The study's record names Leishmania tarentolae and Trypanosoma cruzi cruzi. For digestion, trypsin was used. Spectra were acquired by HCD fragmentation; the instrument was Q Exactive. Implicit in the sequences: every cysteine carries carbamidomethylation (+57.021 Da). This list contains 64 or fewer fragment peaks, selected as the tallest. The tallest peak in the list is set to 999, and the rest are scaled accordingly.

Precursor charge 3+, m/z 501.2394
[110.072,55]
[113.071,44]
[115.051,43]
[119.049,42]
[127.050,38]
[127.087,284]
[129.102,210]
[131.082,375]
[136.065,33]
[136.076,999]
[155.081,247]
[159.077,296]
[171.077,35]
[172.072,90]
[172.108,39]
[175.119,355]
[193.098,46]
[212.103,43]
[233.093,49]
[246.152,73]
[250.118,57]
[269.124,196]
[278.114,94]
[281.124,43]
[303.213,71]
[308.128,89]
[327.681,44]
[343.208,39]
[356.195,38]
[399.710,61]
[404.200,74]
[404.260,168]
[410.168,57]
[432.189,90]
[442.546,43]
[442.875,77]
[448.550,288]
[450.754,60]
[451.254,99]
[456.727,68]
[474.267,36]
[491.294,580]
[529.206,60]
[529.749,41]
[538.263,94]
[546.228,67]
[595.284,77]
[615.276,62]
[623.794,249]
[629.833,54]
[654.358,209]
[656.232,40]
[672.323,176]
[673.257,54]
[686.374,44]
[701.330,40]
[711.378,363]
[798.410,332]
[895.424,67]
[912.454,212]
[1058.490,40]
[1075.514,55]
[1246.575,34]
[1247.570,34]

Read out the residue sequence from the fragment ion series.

Precursor m/z 501.2394 at 3+ works out to 1500.696 Da neutral mass.

The y series goes from the C-terminus, and its starting value is water plus a proton (19.018):
y1 175.119: +156.101 = R
y2 303.213: +128.094 = K
y3 404.260: +101.047 = T
y4 491.294: +87.034 = S
y5 654.358: +163.064 = Y
y6 711.378: +57.020 = G
y7 798.410: +87.032 = S
y8 912.454: +114.044 = N
y9 1075.514: +163.060 = Y
y11 1246.575: +171.061 = a gap that fits G + N (order open)
Between the last y ion and the whole peptide (MH+): 255.13 = a gap (residues unknown)

These singly charged ions give only part of the sequence: [255.13][171.061]YNSGYSTKR.

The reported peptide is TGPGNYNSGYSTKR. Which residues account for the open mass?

255.13 Da is TGP, whose residues add up to 255.122.
171.061 Da is GN, whose residues add up to 171.064.
The peptide's calculated mass is 1500.696 Da.

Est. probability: 99%
Matched peaks:
136.076  imm(Y)
491.294  y4
131.082  a2
711.378  y6
175.119  y1
798.410  y7
159.077  b2
448.550  y12+++
127.087  internal-GP-CO
623.794  y11++
155.081  internal-GP
912.454  y8
654.358  y5
269.124  internal-PGN
672.323  y12++
404.260  y3
278.114  internal-NY
538.263  y9++
432.189  internal-PGNY
172.072  internal-GN
595.284  y10++
246.152  y4++
303.213  y2
456.727  y8++
895.424  y8-NH3
546.228  internal-PGNYN
615.276  y11-NH3++
399.710  y7++
250.118  internal-NY-CO
410.168  b5-NH3
1075.514  y9
327.681  y5++
212.103  internal-GPG
529.749  y9-NH3++
1058.490  y9-NH3
356.195  y6++
474.267  y4-NH3
1247.570  y11 13C
1246.575  y11